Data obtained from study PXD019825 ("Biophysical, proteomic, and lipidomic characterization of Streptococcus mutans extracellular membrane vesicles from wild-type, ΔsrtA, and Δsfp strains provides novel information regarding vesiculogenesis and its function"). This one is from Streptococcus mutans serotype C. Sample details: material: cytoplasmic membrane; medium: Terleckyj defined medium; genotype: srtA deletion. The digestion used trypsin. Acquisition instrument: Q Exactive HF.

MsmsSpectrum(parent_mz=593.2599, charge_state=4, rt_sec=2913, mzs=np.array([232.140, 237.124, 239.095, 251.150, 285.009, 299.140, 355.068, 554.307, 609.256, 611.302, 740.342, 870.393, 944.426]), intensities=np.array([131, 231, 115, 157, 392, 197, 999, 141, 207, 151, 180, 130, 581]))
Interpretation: IHNDEFNETYYGFENHQGR (very likely)
Modifications: none
Elemental formula: C104H140N30O35
Calculated monoisotopic mass: 2369.0097 Da
Error: +0.3 ppm
Intensity explained: 43%
Bonds covered: 6 of 18
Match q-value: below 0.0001
Species: Streptococcus mutans
Order not shown by the fragments: I1-H2, N3-E5, F6-Y11, G12-F13, N15-Q17, G18-R19
Fragment ions: 232.140 (y2), 251.150 (b2), 609.256 (b5), 611.302 (y5), 740.342 (y6), 870.393 (y7-NH3), 944.426 (y8)